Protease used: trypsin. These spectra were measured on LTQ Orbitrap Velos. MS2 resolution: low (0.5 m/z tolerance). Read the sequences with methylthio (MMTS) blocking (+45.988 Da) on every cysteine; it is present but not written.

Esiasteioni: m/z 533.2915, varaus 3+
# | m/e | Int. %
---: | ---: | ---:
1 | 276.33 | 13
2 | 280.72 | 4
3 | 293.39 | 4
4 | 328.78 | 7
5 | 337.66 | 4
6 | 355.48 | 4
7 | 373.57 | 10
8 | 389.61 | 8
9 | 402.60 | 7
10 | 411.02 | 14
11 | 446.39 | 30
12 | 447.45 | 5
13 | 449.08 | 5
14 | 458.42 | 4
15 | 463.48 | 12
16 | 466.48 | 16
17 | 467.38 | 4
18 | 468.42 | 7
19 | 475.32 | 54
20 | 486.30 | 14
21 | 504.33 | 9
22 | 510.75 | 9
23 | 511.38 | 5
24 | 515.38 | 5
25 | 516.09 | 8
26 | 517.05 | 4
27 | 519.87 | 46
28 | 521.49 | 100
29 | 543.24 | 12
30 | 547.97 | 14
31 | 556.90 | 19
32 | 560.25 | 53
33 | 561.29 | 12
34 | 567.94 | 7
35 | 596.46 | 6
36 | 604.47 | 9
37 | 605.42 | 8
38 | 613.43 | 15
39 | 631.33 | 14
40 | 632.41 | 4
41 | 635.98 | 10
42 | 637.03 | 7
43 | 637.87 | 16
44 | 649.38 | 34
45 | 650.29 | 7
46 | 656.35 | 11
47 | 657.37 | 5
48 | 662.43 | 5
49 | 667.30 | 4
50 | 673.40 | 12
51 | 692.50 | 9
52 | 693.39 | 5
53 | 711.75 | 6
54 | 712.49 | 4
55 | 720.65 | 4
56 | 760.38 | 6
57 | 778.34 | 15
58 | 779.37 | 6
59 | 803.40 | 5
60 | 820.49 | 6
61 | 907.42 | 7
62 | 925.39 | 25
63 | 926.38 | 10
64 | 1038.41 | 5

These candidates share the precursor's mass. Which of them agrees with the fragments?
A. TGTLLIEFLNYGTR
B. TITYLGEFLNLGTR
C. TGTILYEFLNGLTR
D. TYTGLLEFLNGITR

It's C: TGTILYEFLNGLTR. Matches among the b and y ions: 6 for A, 14 for B, 19 for C and 15 for D.

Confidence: firm
Peak assignments:
276.33	y2
411.02	y7²⁺
446.39	y4
447.45	y4+i
463.48	b8²⁺
466.48	y8-H2O²⁺
475.32	y8²⁺
486.30	b5
510.75	b9-H2O²⁺
519.87	b9²⁺
543.24	y5-NH3
547.97	y9-H2O²⁺
556.90	y9²⁺
560.25	y5
561.29	y5+i
604.47	y10-H2O²⁺
613.43	y10²⁺
631.33	b6-H2O
632.41	b6-H2O+i
649.38	b6
650.29	b6+i
656.35	y6-NH3
657.37	y6-NH3+i
673.40	y6
720.65	y12²⁺
760.38	b7-H2O
778.34	b7
779.37	b7+i
820.49	y7
907.42	b8-H2O
925.39	b8
926.38	b8+i
1038.41	b9